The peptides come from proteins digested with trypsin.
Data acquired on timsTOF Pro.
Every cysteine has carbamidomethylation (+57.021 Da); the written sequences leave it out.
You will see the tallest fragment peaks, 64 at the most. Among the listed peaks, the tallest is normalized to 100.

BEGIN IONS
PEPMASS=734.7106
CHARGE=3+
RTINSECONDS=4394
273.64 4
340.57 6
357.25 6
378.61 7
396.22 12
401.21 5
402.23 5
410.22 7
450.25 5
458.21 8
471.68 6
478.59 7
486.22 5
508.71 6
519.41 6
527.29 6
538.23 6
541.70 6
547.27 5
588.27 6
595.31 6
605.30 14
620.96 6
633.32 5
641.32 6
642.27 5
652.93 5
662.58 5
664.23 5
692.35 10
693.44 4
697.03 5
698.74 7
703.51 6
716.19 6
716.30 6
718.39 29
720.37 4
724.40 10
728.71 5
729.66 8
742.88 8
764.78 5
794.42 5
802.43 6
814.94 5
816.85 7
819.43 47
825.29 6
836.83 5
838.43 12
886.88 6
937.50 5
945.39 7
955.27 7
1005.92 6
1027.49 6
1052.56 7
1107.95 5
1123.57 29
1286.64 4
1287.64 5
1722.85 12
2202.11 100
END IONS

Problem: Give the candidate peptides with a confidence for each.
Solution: DRYGILTPYWVDKDYIGK - 0.99

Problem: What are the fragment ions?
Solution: 401.21 (b7-18(2+)); 410.22 (b7(2+)); 588.27 (b5-17); 595.31 (y5); 605.30 (b5); 633.32 (b10(2+)); 692.35 (y11(2+)); 718.39 (b6); 728.71 (p-18(3+)); 742.88 (y12(2+)); 819.43 (b7); 838.43 (y7); 937.50 (y8); 1123.57 (y9); 1286.64 (y10); 1287.64 (y10 13C); 1722.85 (b14); 2202.11 (p)

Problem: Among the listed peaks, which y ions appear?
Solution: y5, y7, y8, y9, y10, y11 and y12.